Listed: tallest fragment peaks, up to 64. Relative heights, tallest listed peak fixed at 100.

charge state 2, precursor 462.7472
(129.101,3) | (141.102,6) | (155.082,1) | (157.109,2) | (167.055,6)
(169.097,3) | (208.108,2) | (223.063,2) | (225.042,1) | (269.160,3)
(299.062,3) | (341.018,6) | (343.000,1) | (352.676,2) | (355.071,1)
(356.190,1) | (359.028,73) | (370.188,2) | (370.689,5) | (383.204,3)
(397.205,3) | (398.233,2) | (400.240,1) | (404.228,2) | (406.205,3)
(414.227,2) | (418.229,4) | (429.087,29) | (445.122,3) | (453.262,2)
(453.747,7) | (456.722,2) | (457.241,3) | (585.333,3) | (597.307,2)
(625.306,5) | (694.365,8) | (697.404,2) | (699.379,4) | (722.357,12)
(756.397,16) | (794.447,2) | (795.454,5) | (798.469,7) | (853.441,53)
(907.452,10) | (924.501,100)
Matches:
#1 APGNKTSHL: confident
Mods: none; Molecular formula: C39H65N13O13; Explained intensity: 26%; Bonds covered: 8 of 8; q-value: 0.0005; Protein: 28S rRNA (cytosine-C(5))-methyltransferase (NSUN5, Q96P11); Residues whose order the peaks leave open: none
Peak labels: 141.102 (a_2); 169.097 (b_2); 208.108 (b_3-H2O); 269.160 (y_2); 356.190 (y_3); 370.188 (y_7-NH3^2+); 397.205 (b_8^2+); 418.229 (y_8-H2O^2+); 453.747 (p-H2O^2+); 457.241 (y_4); 585.333 (y_5); 699.379 (y_6); 756.397 (y_7); 853.441 (y_8)

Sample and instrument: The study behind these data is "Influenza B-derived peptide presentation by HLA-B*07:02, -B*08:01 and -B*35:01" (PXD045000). The origin of the sample is Homo sapiens. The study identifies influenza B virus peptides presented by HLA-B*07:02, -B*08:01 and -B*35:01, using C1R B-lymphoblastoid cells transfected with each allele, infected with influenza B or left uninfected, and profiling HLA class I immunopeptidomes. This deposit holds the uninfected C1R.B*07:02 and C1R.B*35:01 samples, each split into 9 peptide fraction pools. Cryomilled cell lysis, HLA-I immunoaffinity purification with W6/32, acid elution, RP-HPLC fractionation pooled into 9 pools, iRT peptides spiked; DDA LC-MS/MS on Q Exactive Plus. No protease digestion was performed before the peptides were measured.